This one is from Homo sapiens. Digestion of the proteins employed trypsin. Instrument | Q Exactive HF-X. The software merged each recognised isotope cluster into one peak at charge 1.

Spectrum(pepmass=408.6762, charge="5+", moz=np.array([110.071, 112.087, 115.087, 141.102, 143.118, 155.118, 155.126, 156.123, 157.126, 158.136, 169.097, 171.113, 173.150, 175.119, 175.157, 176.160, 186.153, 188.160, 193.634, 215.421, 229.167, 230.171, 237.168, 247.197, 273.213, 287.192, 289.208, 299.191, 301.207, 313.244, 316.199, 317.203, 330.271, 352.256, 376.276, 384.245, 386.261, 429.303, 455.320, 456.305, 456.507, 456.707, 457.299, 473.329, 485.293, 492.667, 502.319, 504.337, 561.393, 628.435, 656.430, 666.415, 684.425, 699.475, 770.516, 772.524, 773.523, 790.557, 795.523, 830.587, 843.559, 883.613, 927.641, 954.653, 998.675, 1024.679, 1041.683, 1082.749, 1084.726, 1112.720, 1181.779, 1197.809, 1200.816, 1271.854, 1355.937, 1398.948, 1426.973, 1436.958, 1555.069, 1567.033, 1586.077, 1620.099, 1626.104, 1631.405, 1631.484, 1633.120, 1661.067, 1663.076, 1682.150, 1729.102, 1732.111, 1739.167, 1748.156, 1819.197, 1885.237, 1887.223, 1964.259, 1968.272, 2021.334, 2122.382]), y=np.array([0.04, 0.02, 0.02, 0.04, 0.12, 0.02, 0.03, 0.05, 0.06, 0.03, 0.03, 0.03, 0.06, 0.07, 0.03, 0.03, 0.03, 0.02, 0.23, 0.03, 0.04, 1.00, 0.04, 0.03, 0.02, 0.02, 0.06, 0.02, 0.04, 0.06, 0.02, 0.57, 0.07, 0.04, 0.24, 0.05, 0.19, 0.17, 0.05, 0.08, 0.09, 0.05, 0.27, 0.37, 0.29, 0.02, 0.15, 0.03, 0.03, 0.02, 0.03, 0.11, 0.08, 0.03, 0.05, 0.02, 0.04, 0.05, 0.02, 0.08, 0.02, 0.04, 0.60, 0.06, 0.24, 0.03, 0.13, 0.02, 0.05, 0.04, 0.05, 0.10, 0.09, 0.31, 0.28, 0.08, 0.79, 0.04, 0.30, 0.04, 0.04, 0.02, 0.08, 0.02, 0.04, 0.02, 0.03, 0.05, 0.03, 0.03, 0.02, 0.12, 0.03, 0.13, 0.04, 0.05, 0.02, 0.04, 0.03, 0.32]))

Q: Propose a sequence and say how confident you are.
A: SPAK(+229.16)AK(+229.16)APK(+229.16)PK(+229.16)
Match probability: 0.99
Competing matches: none close

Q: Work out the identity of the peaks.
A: 230.171 is whole tag | 1426.973 is y7 | 927.641 is y4 | 473.329 is y2 | 1355.937 is y6 | 998.675 is y5 | 376.276 is y1 | 1041.683 is b6 | 666.415 is b5-18 | 456.305 is y2-17 | 830.587 is y3 | 684.425 is b5 | 954.653 is internal-PAK(+229.16)AK(+229.16) | 1084.726 is a7 | 455.320 is y2-18 | 237.168 is y2^2+ | 883.613 is internal-K(+229.16)APK(+229.16) | 1567.033 is b9 | 1112.720 is b7 | 656.430 is a5

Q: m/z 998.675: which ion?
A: That peak, m/z 998.675, is y5: the last 5 residues (APKPK), charge 1+.

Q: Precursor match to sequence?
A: Taking 408.6760 as the calculated m/z, the error equals +0.4 ppm.

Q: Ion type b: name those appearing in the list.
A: b5, b6, b7 and b9.